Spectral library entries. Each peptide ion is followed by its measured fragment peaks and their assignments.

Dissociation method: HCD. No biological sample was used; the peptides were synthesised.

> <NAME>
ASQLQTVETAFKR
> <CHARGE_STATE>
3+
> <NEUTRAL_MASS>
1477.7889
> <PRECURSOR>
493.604
|Ion m/z|Intensity|ion|
|---|---|---|
|113.071|31||
|120.081|30|imm. F|
|129.066|17||
|131.082|146|a2+|
|136.076|69||
|141.066|30|b2-H2O+|
|143.118|122||
|147.113|19||
|157.134|16||
|159.076|196|b2+|
|171.113|44||
|173.129|24|internal TV-CO|
|175.119|35|y1+|
|185.128|16||
|197.128|28||
|198.088|18|internal SQ-H2O|
|201.123|41|internal TV|
|214.155|23|internal QL-CO|
|216.098|80|internal SQ|
|225.123|25||
|226.083|17||
|242.150|83|internal QL|
|249.124|18||
|249.160|16||
|256.166|29||
|269.124|110|b3-H2O+|
|277.154|16||
|287.135|123|b3+|
|311.687|44|y5++|
|327.202|19||
|329.181|25|internal SQL|
|334.176|32||
|343.197|17|internal LQT|
|353.182|25||
|360.534|17||
|367.203|24|y6-H2O++|
|370.208|16|internal QLQ|
|372.223|25|a4+|
|376.208|72|y6++|
|400.219|57|b4+|
|408.710|93||
|425.742|71|y7++|
|429.235|58||
|434.910|323||
|440.914|146|y11+++|
|448.906|15||
|450.281|40|y3+|
|452.574|15||
|454.229|16||
|458.247|27||
|458.581|33||
|463.920|18||
|464.249|131||
|467.262|22|y8-H2O++|
|467.581|38||
|469.924|134|y12+++|
|473.253|46||
|476.267|305|y8++|
|481.598|18||
|481.924|96||
|484.760|15||
|487.600|211|precursor-H2O+++|
|500.744|17||
|521.319|33|y4+|
|522.778|26||
|531.290|209|y9-H2O++|
|531.784|317|y9-NH3++|
|540.298|434|y9++|
|545.304|31||
|574.278|26||
|579.317|45||
|587.833|95|y10-H2O++|
|596.838|999|y10++|
|611.315|20|b6-H2O+|
|622.367|85|y5+|
|623.839|20||
|625.285|42||
|629.325|16|b6+|
|643.350|32||
|647.811|35||
|651.862|168|y11-H2O++|
|652.355|411|y11-NH3++|
|658.389|17||
|659.390|38||
|660.867|512|y11++|
|677.857|23||
|686.868|35||
|691.327|31||
|695.378|75|y12-H2O++|
|695.874|77|y12-NH3++|
|704.383|257|y12++|
|708.415|21||
|709.365|39||
|709.876|31||
|730.426|34||
|751.409|145|y6+|
|816.413|220||
|850.479|54|y7+|
|951.526|109|y8+|
|1079.586|23|y9+|
Confidence: 99%

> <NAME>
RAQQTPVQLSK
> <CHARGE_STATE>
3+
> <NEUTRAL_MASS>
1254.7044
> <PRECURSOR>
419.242
|Ion m/z|Intensity|ion|
|---|---|---|
|110.072|85||
|112.087|62|imm. R-NH3|
|114.055|34||
|120.081|43||
|129.066|116||
|129.102|369|y1-H2O+|
|130.086|137|y1-NH3+|
|136.076|76||
|139.087|26||
|140.071|37||
|141.102|30||
|147.113|213|y1+|
|150.055|53||
|157.109|55||
|167.082|219||
|169.098|42||
|169.134|341|internal PV-CO|
|171.113|31|internal TP-CO|
|175.119|77||
|178.606|83|b3++|
|181.097|41|internal TP-H2O|
|183.124|69||
|184.108|31||
|185.092|181||
|187.120|37||
|195.075|41||
|196.144|71||
|197.128|282|internal PV|
|199.107|37|internal TP|
|200.151|93|a2+|
|201.124|31|internal LS|
|211.121|87|b2-NH3+|
|212.103|25||
|213.087|60||
|214.155|144|internal QL-CO|
|216.134|108|y2-H2O+|
|224.139|63||
|225.123|40||
|228.147|597|b2+|
|228.638|23||
|234.145|318|y2+|
|240.098|54||
|242.150|91|internal QL|
|242.636|25|b4++|
|245.172|129||
|253.129|151||
|260.104|30||
|261.643|155||
|264.134|28||
|270.156|85||
|275.641|24||
|276.131|41||
|278.114|31||
|284.154|45|b5-H2O++|
|284.646|49|b5-NH3++|
|293.158|39|b5++|
|296.124|87||
|297.193|31||
|307.176|37||
|310.169|161||
|312.152|39||
|318.683|103||
|325.187|750|internal PVQ|
|328.209|246|a3+|
|329.177|63||
|329.223|45||
|332.679|40|b6-H2O++|
|336.208|65|y6++|
|338.193|48|b3-H2O+|
|339.175|103|b3-NH3+|
|341.221|38|internal VQL|
|347.229|208|y3+|
|356.204|999|b3+|
|369.216|28||
|373.230|908||
|382.214|25|b7-H2O++|
|410.276|37||
|412.220|22||
|438.272|125|internal PVQL|
|439.245|52||
|456.267|460|a4+|
|458.261|282|y4-NH3+|
|467.236|90|b4-NH3+|
|475.288|189|y4+|
|484.263|742|b4+|
|513.288|47||
|523.268|26||
|524.298|85||
|540.291|54||
|541.284|94||
|550.276|36||
|557.316|160|a5+|
|567.299|70|b5-H2O+|
|568.294|41||
|574.354|156|y5+|
|584.341|35||
|585.314|100|b5+|
|653.394|33|y6-H2O+|
|671.408|369|y6+|
|763.419|28|b7-H2O+|
Confidence: 99%

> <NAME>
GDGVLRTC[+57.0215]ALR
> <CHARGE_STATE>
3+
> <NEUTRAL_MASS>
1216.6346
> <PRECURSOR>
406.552
|Ion m/z|Intensity|ion|
|---|---|---|
|110.072|49||
|112.087|40|imm. R-NH3|
|115.087|34||
|116.070|16||
|120.081|135||
|127.050|276||
|129.065|15||
|129.102|309|internal GV-CO|
|130.086|54||
|133.042|20|imm. C(cam)|
|136.076|88||
|145.061|111|a2+|
|147.113|71||
|155.081|19||
|157.096|26|internal GV|
|157.133|24|internal AL-CO|
|158.092|53|y1-NH3+|
|167.081|18||
|169.134|52||
|173.056|150|b2+|
|173.092|53||
|173.128|35||
|175.119|259|y1+|
|183.149|49||
|185.128|17|internal AL|
|185.164|21||
|197.128|30||
|199.107|19||
|199.180|18||
|201.085|35||
|201.123|30||
|209.091|17||
|211.144|32||
|212.066|23|b3-H2O+|
|217.136|22||
|226.118|117||
|230.077|57|b3+|
|242.150|16||
|249.159|21||
|253.166|58||
|265.129|62||
|270.189|19||
|271.177|16|y2-NH3+|
|283.140|275||
|288.203|44|y2+|
|294.180|18||
|301.150|23||
|308.176|19||
|311.133|16|b4-H2O+|
|349.690|97||
|356.202|23||
|359.192|68||
|359.240|47|y3+|
|367.711|24||
|379.237|16||
|380.203|39|y6-NH3++|
|388.713|116|y6++|
|400.547|42|precursor-H2O+++|
|423.237|24||
|436.246|32|y7-H2O++|
|436.747|73|y7-NH3++|
|445.255|999|y7++|
|452.263|36||
|470.228|18||
|478.288|19||
|480.750|26||
|494.263|22||
|494.790|131|y8++|
|501.287|20||
|505.782|15||
|506.277|17||
|514.298|34|y9-H2O++|
|514.789|39|y9-NH3++|
|519.271|53|y4+|
|523.300|741|y9++|
|553.798|18||
|559.287|17||
|559.794|21||
|571.811|29|y10-H2O++|
|573.291|16||
|574.314|20||
|580.816|21|y10++|
|601.320|23||
|602.307|69|y5-H2O+|
|616.378|69||
|620.319|156|y5+|
|672.357|17||
|687.396|36||
|698.366|37||
|699.381|19|b7+|
|715.403|39||
|717.379|17||
|730.399|18||
|734.397|26||
|758.399|35||
|759.393|65|y6-NH3+|
|843.493|33||
|844.479|19||
|871.477|35||
|872.478|58|y7-NH3+|
Confidence: 99%

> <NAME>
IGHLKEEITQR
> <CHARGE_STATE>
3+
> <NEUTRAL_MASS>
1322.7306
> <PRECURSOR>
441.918
|Ion m/z|Intensity|ion|
|---|---|---|
|110.071|487|imm. H|
|112.087|47|imm. R-NH3|
|116.071|29||
|120.081|104||
|122.072|50||
|129.066|32||
|129.102|513||
|130.087|69||
|136.076|78||
|138.066|29||
|143.118|38|a2+|
|147.113|76||
|150.066|46||
|156.077|61||
|158.093|57|y1-NH3+|
|166.061|41||
|167.093|214|internal GH-CO|
|169.134|63||
|171.112|41|b2+|
|175.119|418|y1+|
|178.061|202||
|178.134|30||
|195.088|866|internal GH|
|195.111|47||
|197.129|75|internal IT-H2O|
|215.139|86|internal IT|
|223.155|193|internal HL-CO|
|226.120|31||
|230.114|87|internal TQ|
|233.131|52||
|235.120|30||
|240.135|65||
|241.082|25|internal EE-H2O|
|242.186|74|internal LK|
|243.133|30|internal EI|
|245.643|35||
|251.150|196|internal HL|
|253.130|41||
|254.648|26||
|259.092|33|internal EE|
|268.139|36||
|269.125|35||
|280.176|32|a3+|
|286.150|96|y2-NH3+|
|290.161|104|b3-H2O+|
|303.177|193|y2+|
|305.170|35||
|308.171|538|b3+|
|319.172|34||
|333.682|28||
|352.708|28||
|353.217|42||
|360.200|54||
|361.713|109||
|369.182|28||
|370.175|33||
|371.233|41||
|372.707|31||
|381.219|30||
|385.216|58|y9+++|
|386.212|27|y3-H2O+|
|387.196|99|y3-NH3+|
|390.224|91||
|393.263|42|a4+|
|401.232|46||
|404.225|999|y3+|
|410.245|84||
|421.258|62|b4+|
|436.270|33|internal GHLK|
|452.248|57|y7++|
|472.276|53||
|490.276|50||
|500.275|74|internal LKEE|
|508.790|33|y8++|
|510.278|37||
|517.309|399|y4+|
|528.274|27||
|531.255|26||
|547.299|89||
|565.310|54||
|577.321|43|y9++|
|585.364|36||
|588.312|105||
|605.833|64|y10++|
|623.363|122||
|628.342|82|y5-H2O+|
|631.353|31||
|637.330|33||
|646.352|282|y5+|
|660.386|39|b6-H2O+|
|694.350|66||
|736.445|29||
|739.371|25||
|746.429|73||
|757.383|103|y6-H2O+|
|775.395|370|y6+|
|807.434|44|b7+|
|886.464|35|y7-NH3+|
|903.489|349|y7+|
|1016.574|219|y8+|
Confidence: 99%

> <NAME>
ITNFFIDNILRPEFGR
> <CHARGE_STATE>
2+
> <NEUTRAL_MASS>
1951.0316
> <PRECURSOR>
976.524
|Ion m/z|Intensity|ion|
|---|---|---|
|112.087|180|imm. R-NH3|
|120.081|599|imm. F|
|129.102|176||
|158.092|112|y1-NH3+|
|175.119|971|y1+|
|187.145|193|a2+|
|197.128|332|b2-H2O+|
|200.139|330|internal NI-CO|
|201.123|93||
|215.138|254|b2+|
|216.098|460|internal TN|
|226.119|93||
|227.103|128|internal PE|
|228.134|244|internal NI|
|230.077|133|internal DN|
|233.165|99|internal FI-CO|
|234.124|504|internal NF-CO|
|261.159|131|internal FI|
|262.119|319|internal NF|
|267.149|148|internal FF-CO|
|271.127|244||
|295.143|168|internal FF|
|311.172|648|b3-H2O+|
|316.150|133||
|329.182|593|b3+|
|340.151|291||
|343.161|255|internal IDN|
|358.163|186||
|363.165|546|internal TNF|
|372.692|103||
|376.188|123|internal FID|
|379.208|113|y3+|
|381.204|169||
|409.188|345|internal NFF|
|431.231|101||
|437.750|104||
|448.261|397||
|453.236|154||
|456.242|137|internal IDNI|
|465.214|133||
|475.281|108||
|476.252|345|b4+|
|482.243|140||
|490.234|132|y4-H2O+|
|499.285|121||
|510.237|216|internal TNFF|
|511.261|150||
|518.284|254||
|528.289|382||
|535.315|289||
|542.800|99|y9-NH3++|
|545.271|99||
|551.312|999|y9++|
|570.269|133||
|578.302|143||
|586.279|148||
|587.295|421|y5-H2O+|
|588.283|165|y5-NH3+|
|595.326|139|a5+|
|603.320|99||
|605.308|332|y5+|
|606.301|145|b5-NH3+|
|623.321|158|b5+|
|647.324|111||
|684.347|155||
|700.376|164||
|701.368|274||
|718.388|139|b6-H2O+|
|719.381|192|b6-NH3+|
|727.359|118||
|744.377|857|y6-NH3+|
|754.459|98||
|761.405|480|y6+|
|781.457|116||
|814.458|160||
|857.461|473|y7-NH3+|
|869.446|93|y14++|
|874.495|250|y7+|
|883.498|131||
|920.467|105||
|927.511|156||
|945.518|282||
|970.546|115|y8-NH3+|
|1011.590|138||
|1041.597|197||
|1042.553|151||
|1060.543|192|b9-H2O+|
|1084.595|394|y9-NH3+|
|1085.585|147||
|1101.630|280|y9+|
|1139.638|164||
|1156.613|165||
|1170.597|103||
|1174.627|129|b10-NH3+|
|1199.621|296|y10-NH3+|
|1216.641|154|y10+|
|1312.702|246|y11-NH3+|
|1320.695|90||
|1329.725|103|y11+|
|1459.757|150|y12-NH3+|
Confidence: 99%